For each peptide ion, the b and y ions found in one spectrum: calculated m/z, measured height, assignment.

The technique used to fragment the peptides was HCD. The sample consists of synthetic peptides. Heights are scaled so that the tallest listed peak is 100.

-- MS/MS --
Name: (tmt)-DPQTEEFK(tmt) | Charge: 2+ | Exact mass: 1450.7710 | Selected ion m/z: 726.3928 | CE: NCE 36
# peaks
MZ:345.197, rel:100, label:b1
MZ:376.276, rel:18, label:y1
MZ:442.250, rel:2, label:b2
MZ:523.344, rel:21, label:y2
MZ:554.298, rel:9, label:y7 2+
MZ:570.308, rel:9, label:b3
MZ:652.387, rel:15, label:y3
MZ:671.356, rel:4, label:b4
MZ:781.429, rel:10, label:y4
MZ:800.399, rel:9, label:b5
MZ:882.477, rel:18, label:y5
MZ:929.441, rel:12, label:b6
MZ:1010.536, rel:3, label:y6
MZ:1076.510, rel:5, label:b7
MZ:1107.588, rel:68, label:y7

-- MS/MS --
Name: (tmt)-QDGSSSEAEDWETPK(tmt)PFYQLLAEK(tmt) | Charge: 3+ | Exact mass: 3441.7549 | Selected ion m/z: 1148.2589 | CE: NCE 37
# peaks
MZ:358.229, rel:34, label:b1
MZ:376.276, rel:77, label:y1
MZ:473.256, rel:97, label:b2
MZ:505.318, rel:44, label:y2
MZ:530.277, rel:10, label:b3
MZ:576.355, rel:62, label:y3
MZ:617.309, rel:21, label:b4
MZ:689.440, rel:41, label:y4
MZ:704.341, rel:19, label:b5
MZ:791.373, rel:15, label:b6
MZ:802.524, rel:29, label:y5
MZ:896.542, rel:100, label:y11 2+
MZ:920.416, rel:33, label:b7
MZ:930.582, rel:15, label:y6
MZ:947.066, rel:35, label:y12 2+
MZ:991.453, rel:18, label:b8
MZ:1011.587, rel:10, label:y13 2+
MZ:1053.505, rel:61, label:b15 2+
MZ:1093.646, rel:15, label:y7
MZ:1104.627, rel:22, label:y14 2+
MZ:1120.496, rel:29, label:b9
MZ:1175.566, rel:6, label:b17 2+
MZ:1235.522, rel:84, label:b10
MZ:1240.714, rel:9, label:y8
MZ:1321.127, rel:11, label:b19 2+
MZ:1337.767, rel:60, label:y9
MZ:1421.602, rel:12, label:b11
MZ:1550.644, rel:12, label:b12
MZ:1651.692, rel:7, label:b13
MZ:1792.077, rel:8, label:y11

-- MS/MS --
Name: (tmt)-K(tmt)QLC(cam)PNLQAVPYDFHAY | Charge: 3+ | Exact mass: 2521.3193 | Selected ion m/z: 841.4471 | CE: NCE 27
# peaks
MZ:390.177, rel:15, label:y3
MZ:414.789, rel:4, label:b3 2+
MZ:456.698, rel:2, label:y7 2+
MZ:494.804, rel:16, label:b4 2+
MZ:537.246, rel:11, label:y4
MZ:600.352, rel:12, label:b6 2+
MZ:652.273, rel:3, label:y5
MZ:656.894, rel:17, label:b7 2+
MZ:720.924, rel:30, label:b8 2+
MZ:756.442, rel:58, label:b9 2+
MZ:767.870, rel:2, label:y13 2+
MZ:805.976, rel:100, label:b10 2+
MZ:828.571, rel:2, label:b3
MZ:912.389, rel:24, label:y7
MZ:936.034, rel:1, label:b12 2+
MZ:988.601, rel:4, label:b4
MZ:993.548, rel:18, label:b13 2+
MZ:1011.457, rel:4, label:y8
MZ:1067.082, rel:11, label:b14 2+
MZ:1082.494, rel:4, label:y9
MZ:1199.697, rel:1, label:b6
MZ:1210.553, rel:2, label:y10
MZ:1610.945, rel:2, label:b10

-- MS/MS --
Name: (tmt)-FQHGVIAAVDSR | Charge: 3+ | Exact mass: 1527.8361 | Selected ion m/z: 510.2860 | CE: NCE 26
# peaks
MZ:175.119, rel:2, label:y1
MZ:262.151, rel:50, label:y2
MZ:321.682, rel:23, label:b3 2+
MZ:350.192, rel:91, label:b4 2+
MZ:366.206, rel:2, label:y7 2+
MZ:377.178, rel:4, label:y3
MZ:399.727, rel:100, label:b5 2+
MZ:456.269, rel:45, label:b6 2+
MZ:476.246, rel:9, label:y4
MZ:491.787, rel:33, label:b7 2+
MZ:505.297, rel:15, label:b2
MZ:512.780, rel:3, label:y10 2+
MZ:527.306, rel:19, label:b8 2+
MZ:547.283, rel:27, label:y5
MZ:576.840, rel:3, label:b9 2+
MZ:618.321, rel:52, label:y6
MZ:634.353, rel:31, label:b10 2+
MZ:642.356, rel:7, label:b3
MZ:699.378, rel:5, label:b4
MZ:731.405, rel:54, label:y7
MZ:798.446, rel:6, label:b5
MZ:830.473, rel:8, label:y8
MZ:887.495, rel:14, label:y9

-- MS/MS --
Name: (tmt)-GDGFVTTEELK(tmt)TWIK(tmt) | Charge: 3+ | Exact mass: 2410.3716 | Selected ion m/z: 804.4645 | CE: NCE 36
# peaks
MZ:376.276, rel:100, label:y1
MZ:402.219, rel:12, label:b2
MZ:489.360, rel:28, label:y2
MZ:567.376, rel:17, label:y5 2+
MZ:606.308, rel:22, label:b4
MZ:623.918, rel:32, label:y6 2+
MZ:675.439, rel:23, label:y3
MZ:688.439, rel:19, label:y7 2+
MZ:705.377, rel:34, label:b5
MZ:752.961, rel:7, label:y8 2+
MZ:776.487, rel:36, label:y4
MZ:806.425, rel:11, label:b6
MZ:818.453, rel:36, label:b11 2+
MZ:854.008, rel:13, label:y10 2+
MZ:868.977, rel:23, label:b12 2+
MZ:903.542, rel:8, label:y11 2+
MZ:962.017, rel:14, label:b13 2+
MZ:1018.559, rel:20, label:b14 2+
MZ:1165.557, rel:12, label:b9